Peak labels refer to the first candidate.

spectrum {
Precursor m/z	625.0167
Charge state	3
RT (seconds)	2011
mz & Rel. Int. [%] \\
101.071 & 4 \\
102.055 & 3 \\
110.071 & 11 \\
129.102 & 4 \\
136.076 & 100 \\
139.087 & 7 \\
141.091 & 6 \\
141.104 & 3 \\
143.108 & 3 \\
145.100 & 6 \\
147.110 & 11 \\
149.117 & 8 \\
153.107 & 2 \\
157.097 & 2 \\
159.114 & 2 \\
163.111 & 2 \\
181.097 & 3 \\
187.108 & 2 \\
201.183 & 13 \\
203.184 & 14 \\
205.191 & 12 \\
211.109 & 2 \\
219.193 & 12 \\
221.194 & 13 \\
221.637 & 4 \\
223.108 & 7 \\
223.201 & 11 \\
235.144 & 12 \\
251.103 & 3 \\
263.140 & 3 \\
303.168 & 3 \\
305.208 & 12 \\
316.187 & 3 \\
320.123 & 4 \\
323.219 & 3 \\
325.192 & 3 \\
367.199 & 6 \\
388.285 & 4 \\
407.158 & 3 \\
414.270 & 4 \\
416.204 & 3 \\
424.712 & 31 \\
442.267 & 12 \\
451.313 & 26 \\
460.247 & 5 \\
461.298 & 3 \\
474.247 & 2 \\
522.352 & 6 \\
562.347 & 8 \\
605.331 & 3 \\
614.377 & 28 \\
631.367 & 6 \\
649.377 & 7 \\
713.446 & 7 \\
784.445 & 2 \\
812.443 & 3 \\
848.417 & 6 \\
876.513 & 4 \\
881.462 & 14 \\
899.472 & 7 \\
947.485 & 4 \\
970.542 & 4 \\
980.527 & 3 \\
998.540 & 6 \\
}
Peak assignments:
* 451.313 = y1
* 522.352 = y2
* 442.267 = b1
* 221.637 = b1^2+
* 605.331 = b2
* 303.168 = b2^2+
* 367.199 = b3^2+
* 848.417 = b4
* 424.712 = b4^2+
* 947.485 = b5
* 474.247 = b5^2+
* 416.204 = b4-17^2+
* 414.270 = a1
* 101.071 = immonium Q
* 110.071 = immonium H
* 136.076 = immonium Y
* 305.208 = cleaved tag
Sequence: (itraq8)-HYQDVLYQAK(itraq8) [0.99]
PTMs: an iTRAQ 8-plex tag on the N-terminus and an iTRAQ 8-plex tag on K10; Mass error: -3.9 ppm; Backbone bonds with an ion: 7 of 9; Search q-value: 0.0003; Order taken from the database: L6-Q8

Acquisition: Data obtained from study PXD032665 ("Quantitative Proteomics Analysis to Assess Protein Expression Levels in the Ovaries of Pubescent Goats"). Sample organism: Capra hircus. The sample: strain: Anhui white goat; material: ovary; itraq mix: prepubertal and pubertal ovaries. Enzyme: trypsin. Acquisition instrument: Q Exactive HF.